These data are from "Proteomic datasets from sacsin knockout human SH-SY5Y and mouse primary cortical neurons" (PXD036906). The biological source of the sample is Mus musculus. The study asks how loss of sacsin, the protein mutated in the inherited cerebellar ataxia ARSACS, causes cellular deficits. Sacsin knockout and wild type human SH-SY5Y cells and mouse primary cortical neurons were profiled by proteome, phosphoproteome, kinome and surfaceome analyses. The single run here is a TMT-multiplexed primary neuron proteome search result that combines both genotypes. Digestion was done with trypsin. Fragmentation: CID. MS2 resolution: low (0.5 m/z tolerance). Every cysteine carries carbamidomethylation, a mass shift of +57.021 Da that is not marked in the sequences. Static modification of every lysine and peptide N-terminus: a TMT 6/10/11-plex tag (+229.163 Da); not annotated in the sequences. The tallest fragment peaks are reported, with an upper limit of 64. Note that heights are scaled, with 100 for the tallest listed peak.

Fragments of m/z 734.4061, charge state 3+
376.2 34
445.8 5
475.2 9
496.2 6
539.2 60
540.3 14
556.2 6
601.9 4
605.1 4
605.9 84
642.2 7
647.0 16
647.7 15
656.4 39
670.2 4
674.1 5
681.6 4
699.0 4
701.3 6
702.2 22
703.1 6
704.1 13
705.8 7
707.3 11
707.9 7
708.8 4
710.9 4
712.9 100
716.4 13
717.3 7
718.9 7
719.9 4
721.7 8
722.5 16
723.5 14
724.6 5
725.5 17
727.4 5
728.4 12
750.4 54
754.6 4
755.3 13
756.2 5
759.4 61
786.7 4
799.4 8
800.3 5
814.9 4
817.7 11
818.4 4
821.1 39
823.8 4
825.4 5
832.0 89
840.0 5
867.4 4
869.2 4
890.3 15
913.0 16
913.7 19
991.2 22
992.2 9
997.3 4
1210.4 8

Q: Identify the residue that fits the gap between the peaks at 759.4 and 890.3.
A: It works out to 130.9, which fits methionine (M) (residue mass 131.0).

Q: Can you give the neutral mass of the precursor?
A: The neutral mass is 2200.196 Da, from (m/z − 1.00728) × 3.

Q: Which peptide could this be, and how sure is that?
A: GEILIGGQNVTMGYYK 0.99

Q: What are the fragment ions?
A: 376.2 (y1); 496.2 (y6^2); 539.2 (y2); 540.3 (y2 M+1); 556.2 (b9^2); 605.9 (b10^2); 642.2 (b4); 656.4 (b11^2); 702.2 (y3); 703.1 (y3 M+1); 712.9 (b12-H2O^2); 721.7 (b12^2); 728.4 (p-H2O^3); 750.4 (b13^2); 755.3 (b5); 756.2 (b5 M+1); 759.4 (y4); 832.0 (b14^2); 869.2 (b7); 890.3 (y5); 913.7 (b15^2); 991.2 (y6); 992.2 (y6 M+1); 997.3 (b8); 1210.4 (b10)

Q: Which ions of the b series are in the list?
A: b4, b5, b7, b8, b9, b10, b11, b12, b13, b14 and b15.

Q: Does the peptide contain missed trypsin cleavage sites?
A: None.